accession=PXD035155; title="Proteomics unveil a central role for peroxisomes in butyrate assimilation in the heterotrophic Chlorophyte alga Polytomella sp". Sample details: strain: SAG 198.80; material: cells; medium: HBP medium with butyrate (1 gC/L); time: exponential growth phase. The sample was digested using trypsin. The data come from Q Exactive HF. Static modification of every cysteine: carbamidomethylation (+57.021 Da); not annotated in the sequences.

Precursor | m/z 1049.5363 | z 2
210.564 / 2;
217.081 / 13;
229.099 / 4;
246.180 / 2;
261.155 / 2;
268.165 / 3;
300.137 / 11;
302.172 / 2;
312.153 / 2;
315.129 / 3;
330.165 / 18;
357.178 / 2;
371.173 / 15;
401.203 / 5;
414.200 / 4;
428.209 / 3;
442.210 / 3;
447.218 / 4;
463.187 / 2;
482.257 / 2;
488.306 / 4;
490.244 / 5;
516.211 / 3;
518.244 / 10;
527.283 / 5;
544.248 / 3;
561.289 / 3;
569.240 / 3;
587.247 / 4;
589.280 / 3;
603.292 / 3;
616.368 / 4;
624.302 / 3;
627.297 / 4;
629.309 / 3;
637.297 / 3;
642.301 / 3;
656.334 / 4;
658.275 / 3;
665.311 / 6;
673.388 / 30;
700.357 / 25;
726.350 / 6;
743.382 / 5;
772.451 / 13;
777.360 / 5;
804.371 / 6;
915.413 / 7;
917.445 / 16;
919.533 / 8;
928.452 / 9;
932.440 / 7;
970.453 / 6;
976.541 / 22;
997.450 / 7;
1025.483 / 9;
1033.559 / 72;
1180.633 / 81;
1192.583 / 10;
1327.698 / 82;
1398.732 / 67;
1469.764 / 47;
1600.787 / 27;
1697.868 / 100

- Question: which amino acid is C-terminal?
  K = lysine.

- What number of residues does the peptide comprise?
  Residues: 20.

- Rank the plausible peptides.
  SEIAPMAAFFGGFVGQEIVK - 99%

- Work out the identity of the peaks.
  - b2+, 217.08
- int(PM), 229.10
- y2+, 246.18
- int(APM), 300.14
- a3+, 302.17
- b3-H2O+, 312.15
- int(GQE), 315.13
- b3+, 330.17
- int(APMA), 371.17
- b4+, 401.20
- int(VGQE), 414.20
- y4+, 488.31
- int(PMAAF), 518.24
- y5+, 616.37
- int(PMAAFF), 665.31
- y6+, 673.39
- y7+, 772.45
- y8+, 919.53
- y9+, 976.54
- y10+, 1033.56
- y11+, 1180.63
- y12+, 1327.70
- y13+, 1398.73
- y14+, 1469.76
- y16+, 1697.87